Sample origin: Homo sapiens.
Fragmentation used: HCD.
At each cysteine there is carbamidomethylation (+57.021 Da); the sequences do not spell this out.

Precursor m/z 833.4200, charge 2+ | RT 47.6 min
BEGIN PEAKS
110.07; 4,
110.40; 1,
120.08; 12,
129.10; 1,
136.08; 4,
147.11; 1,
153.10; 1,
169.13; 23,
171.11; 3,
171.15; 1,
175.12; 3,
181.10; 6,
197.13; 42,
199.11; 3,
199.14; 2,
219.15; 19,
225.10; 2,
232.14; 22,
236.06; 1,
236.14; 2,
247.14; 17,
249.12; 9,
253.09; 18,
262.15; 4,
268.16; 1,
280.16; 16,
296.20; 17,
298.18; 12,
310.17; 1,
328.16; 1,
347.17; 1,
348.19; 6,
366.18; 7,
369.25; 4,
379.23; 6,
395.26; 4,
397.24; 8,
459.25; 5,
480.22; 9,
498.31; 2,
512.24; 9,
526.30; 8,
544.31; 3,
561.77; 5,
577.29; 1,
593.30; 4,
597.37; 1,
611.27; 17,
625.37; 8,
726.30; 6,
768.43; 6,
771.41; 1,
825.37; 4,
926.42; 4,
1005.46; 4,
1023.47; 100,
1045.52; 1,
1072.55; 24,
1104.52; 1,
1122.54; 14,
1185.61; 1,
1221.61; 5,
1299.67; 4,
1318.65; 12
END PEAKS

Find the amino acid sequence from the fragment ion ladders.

With m/z 833.4200 and charge 2+, the precursor has a neutral mass of 1664.825 Da.

y series (read from the C-terminus; start 19.018, water plus a proton):
y1 175.12: +156.10 = R
y2 232.14: +57.02 = G
y? 611.27: +379.13 = an unresolved gap
y? 726.30: +115.03 = D
y? 825.37: +99.07 = V
y? 926.42: +101.05 = T
y? 1023.47: +97.05 = P
y? 1122.54: +99.07 = V
y? 1221.61: +99.07 = V
y? 1318.65: +97.04 = P
Last y ion to MH+: 347.18 = an unresolved gap

The b ladder begins at 1.007 (a proton) and is read from the N-terminus:
b2 247.14: +246.13 = a gap (could be F + V, in either order)
b3 348.19: +101.05 = T
b5 544.31: +196.12 = a gap (could be P + V, in either order)

Combined: [gap 246.13]TPVVPTVD[gap 379.13]GR. These steps give only the mass of each gap.

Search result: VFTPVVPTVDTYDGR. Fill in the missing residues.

Gap 246.13 -> VF (246.137)
Gap 379.13 -> TYD (379.138)
Its calculated mass is 1664.841 Da, and the precursor gives 1664.825.

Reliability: 0.99
Fragment annotation:
175.12: y1
232.14: y2
611.27: y5
726.30: y6
825.37: y7
926.42: y8
1023.47: y9
512.24: y9++
1122.54: y10
561.77: y10++
1221.61: y11
1318.65: y12
247.14: b2
348.19: b3
544.31: b5
1005.46: y9-H2O
1104.52: y10-H2O
526.30: b5-H2O
625.37: b6-H2O
219.15: a2
169.13: int. PV-CO
171.11: int. TP-CO
171.15: int. VV-CO
181.10: int. TP-H2O
197.13: int. PV
199.11: int. TP
199.14: int. VV
249.12: int. FT
280.16: int. TPV-H2O
296.20: int. PVV
298.18: int. TPV
397.24: int. TPVV
120.08: imm(F)
136.08: imm(Y)